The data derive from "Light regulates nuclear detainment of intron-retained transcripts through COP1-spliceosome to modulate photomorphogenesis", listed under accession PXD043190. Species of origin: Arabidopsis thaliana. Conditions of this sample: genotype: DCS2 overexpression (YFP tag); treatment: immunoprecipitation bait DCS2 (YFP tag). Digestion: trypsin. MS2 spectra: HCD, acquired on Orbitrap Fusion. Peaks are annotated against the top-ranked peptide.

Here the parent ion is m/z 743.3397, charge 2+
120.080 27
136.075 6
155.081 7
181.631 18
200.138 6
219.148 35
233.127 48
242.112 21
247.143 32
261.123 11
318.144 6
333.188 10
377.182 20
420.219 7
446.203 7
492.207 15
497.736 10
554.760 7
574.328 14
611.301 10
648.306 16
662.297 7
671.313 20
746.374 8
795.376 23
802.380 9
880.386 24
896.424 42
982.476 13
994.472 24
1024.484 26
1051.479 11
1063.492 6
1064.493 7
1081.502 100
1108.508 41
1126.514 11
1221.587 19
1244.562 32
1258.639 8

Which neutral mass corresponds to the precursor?
Subtract 1.00728 from the m/z and multiply the result by 2: 1484.665 Da.

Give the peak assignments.
y4 492.207; y5 648.306; y6 795.376; y7 896.424; y8 1024.484; y9 1081.502; y10 1244.562; y11^2 671.313; b3 242.112; b9 994.472; b9^2 497.736; y9-H2O 1063.492; internal-GP 155.081; internal-PY-CO 233.127; internal-PY 261.123; internal-GPY 318.144; internal-QTF 377.182; internal-PYGQ 446.203; F immonium 120.080; Y immonium 136.075; y9-H2O iso1 1064.493

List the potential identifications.
SGPYGQTFRPDNF (almost certain, 99%)

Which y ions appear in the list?
y4, y5, y6, y7, y8, y9, y10 and y11.

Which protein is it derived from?
Tubulin beta-3 chain (TUBB3, Q9ASR0), residues 78 to 90; it is shared, with other genes numbering 3.

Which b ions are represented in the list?
b3 and b9.

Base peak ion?
mz=1081.502; ion=y9; description=the last 9 residues (GQTFRPDNF), charge 1+